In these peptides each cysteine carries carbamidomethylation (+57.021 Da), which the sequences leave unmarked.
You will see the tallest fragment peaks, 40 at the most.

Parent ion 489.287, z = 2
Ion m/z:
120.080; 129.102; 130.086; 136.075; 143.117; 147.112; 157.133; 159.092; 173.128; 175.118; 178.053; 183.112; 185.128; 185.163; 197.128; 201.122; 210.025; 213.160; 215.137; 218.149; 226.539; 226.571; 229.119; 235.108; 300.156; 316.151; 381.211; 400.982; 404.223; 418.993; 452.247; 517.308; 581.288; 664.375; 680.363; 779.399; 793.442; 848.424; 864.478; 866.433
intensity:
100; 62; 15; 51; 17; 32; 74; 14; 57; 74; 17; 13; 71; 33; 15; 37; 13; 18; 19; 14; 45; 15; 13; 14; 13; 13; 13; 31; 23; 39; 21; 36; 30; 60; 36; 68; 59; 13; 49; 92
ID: LALVEAYAK
Reliability: 99%
Mods: none | Chemical formula: C46H76N10O13 | Monoisotopic mass: 976.5593 Da | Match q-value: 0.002 | Neutral mass: 976.559 Da | Stretches of unproven order: none
Labelled peaks: 147.112 = y1; 218.149 = y2; 381.211 = y3; 452.247 = y4; 581.288 = y5; 680.363 = y6; 793.442 = y7; 864.478 = y8; 185.128 = b2; 129.102 = y1-H2O; 130.086 = y1-NH3; 201.122 = y2-NH3; 157.133 = a2; 300.156 = int. VEA; 136.075 = immonium Y

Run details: Experimental condition: material: tomb wall material. Enzyme: trypsin. MS instrument: Orbitrap Exploris 480.